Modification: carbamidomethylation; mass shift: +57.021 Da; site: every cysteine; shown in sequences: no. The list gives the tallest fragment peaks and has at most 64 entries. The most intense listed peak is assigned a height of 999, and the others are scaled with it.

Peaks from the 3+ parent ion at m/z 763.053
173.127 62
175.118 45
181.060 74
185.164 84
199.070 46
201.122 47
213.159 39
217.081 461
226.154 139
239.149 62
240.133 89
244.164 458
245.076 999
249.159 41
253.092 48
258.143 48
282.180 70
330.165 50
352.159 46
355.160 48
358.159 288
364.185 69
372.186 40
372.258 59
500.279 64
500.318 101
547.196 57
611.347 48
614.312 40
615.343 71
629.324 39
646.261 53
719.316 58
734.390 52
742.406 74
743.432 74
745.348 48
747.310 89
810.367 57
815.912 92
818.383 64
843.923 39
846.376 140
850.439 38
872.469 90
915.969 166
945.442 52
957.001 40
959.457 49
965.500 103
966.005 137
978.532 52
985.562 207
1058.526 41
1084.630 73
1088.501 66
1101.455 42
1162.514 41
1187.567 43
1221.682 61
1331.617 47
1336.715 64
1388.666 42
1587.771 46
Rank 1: DEIVSLYMDHVLEKDQKPK
Confidence: secure, 99%
Other contenders: n/a
Mods: none
Elemental formula: C101H163N25O33S
Theoretical neutral mass: 2286.1566 Da
Bond coverage: 13 of 18
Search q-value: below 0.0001
Species: Flavobacterium johnsoniae
Precursor neutral mass: 2286.137 Da
Explained peaks:
173.127: int. SL-28
185.164: int. IV-28
201.122: int. SL
213.159: int. IV
217.081: a2
226.154: y2-18
240.133: int. EK-18
244.164: y2
245.076: b2
253.092: int. DH
258.143: int. EK
330.165: a3
352.159: int. DHV
358.159: b3
364.185: int. SLY
372.186: int. KDQ
372.258: y3
500.279: int. KDQK
500.318: y4
547.196: int. YMDH
611.347: y10(2+)
615.343: y5
743.432: y6
815.912: y13(2+)
915.969: y15(2+)
965.500: y16(2+)
966.005: y16(2+) M+1
985.562: y8
1084.630: y9
1221.682: y10
1336.715: y11

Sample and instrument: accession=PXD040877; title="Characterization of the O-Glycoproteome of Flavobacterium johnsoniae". Origin (species): Flavobacterium johnsoniae UW101. Sample details: strain: UW101; material: soluble fraction; extract: SDS-PAGE gel bands, trypsin digest. The peptides result from digestion with trypsin. Mass spectrometer used: Orbitrap Fusion Lumos.